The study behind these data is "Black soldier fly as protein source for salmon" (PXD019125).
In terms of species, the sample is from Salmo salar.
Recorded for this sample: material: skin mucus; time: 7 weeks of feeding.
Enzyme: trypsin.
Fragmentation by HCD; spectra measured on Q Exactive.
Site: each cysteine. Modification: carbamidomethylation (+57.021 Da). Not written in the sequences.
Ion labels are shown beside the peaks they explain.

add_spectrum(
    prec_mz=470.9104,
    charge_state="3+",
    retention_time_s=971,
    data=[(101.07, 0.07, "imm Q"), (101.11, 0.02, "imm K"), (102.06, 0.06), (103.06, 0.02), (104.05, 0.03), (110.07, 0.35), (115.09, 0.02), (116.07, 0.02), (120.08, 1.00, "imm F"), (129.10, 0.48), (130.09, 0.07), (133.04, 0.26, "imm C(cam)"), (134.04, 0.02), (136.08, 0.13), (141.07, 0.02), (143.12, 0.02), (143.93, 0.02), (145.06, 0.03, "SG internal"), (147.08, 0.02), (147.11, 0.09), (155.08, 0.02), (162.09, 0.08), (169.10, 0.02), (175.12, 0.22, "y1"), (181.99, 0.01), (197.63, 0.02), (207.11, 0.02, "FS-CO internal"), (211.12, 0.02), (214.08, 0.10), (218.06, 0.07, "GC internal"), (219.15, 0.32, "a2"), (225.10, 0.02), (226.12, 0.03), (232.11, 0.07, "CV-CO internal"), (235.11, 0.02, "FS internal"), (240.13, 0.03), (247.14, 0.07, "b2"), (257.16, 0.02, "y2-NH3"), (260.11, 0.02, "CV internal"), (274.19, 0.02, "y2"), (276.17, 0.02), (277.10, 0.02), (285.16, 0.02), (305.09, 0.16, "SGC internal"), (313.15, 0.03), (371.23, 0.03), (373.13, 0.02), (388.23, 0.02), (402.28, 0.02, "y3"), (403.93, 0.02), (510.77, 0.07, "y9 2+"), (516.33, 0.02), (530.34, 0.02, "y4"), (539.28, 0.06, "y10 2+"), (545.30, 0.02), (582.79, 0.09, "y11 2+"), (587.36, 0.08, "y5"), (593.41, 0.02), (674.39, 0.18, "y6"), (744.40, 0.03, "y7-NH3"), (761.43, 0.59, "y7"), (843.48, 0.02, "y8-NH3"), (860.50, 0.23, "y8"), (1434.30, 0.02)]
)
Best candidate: VFSGCVSSGQKVR
P(correct): 0.99
Modifications: only the fixed ones
Mass error: +0.6 ppm
Share of listed intensity explained: 66%
Bond coverage: 11 of 12
Precursor neutral mass: 1409.709 Da
Order not shown by the fragments: V1-F2